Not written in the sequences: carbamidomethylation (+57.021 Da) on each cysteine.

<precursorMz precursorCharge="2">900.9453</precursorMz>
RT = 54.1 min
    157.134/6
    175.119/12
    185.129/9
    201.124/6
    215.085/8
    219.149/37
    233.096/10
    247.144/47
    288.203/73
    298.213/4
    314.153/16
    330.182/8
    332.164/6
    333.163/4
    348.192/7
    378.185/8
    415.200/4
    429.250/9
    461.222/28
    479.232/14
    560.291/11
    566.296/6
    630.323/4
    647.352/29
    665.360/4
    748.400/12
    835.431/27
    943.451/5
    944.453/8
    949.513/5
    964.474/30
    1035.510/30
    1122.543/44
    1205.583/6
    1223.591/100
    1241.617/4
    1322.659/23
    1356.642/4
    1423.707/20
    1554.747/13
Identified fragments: y1 +R at 175.119 | y2 +I at 288.203 | y5 +PFD at 647.352 | y6 +T at 748.400 | y7 +S at 835.431 | y8 +E at 964.474 | y9 +A at 1035.510 | y10 +S at 1122.543 | y11 +T at 1223.591 | y12 +V at 1322.659 | y13 +T at 1423.707 | y14 +M at 1554.747 | b2 +FV at 247.144 | b3 +M at 378.185 | b4 +T at 479.232 | y5-NH3 at 630.323 | y11-H2O at 1205.583 | b4-H2O at 461.222 | b5-H2O at 560.291 | a2 at 219.149 | internal-TV at 201.124 | internal-MT-H2O at 215.085 | internal-MT at 233.096 | internal-VMT-H2O at 314.153 | internal-VMT at 332.164
Shortlist:
1. FVMTVTSAESTPFDIR - confident
Monoisotopic mass: 1799.8764 Da; Matched intensity: 88%; Cleavages seen: 12 of 15; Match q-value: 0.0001; From protein: Sll0756 protein (sll0756, Q55623); Taxon: Synechocystis sp.

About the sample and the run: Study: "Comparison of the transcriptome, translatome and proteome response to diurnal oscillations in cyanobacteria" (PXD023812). Sample from Synechocystis sp. PCC 6803 substr. GT-I. The sample: strain: PCC 6803 substrain GT-I; material: cells; medium: BG-11; setting: turbidostat photobioreactor, artificial day-night light regime, 7% CO2. Protease: trypsin. Instrument: Q Exactive HF, HCD.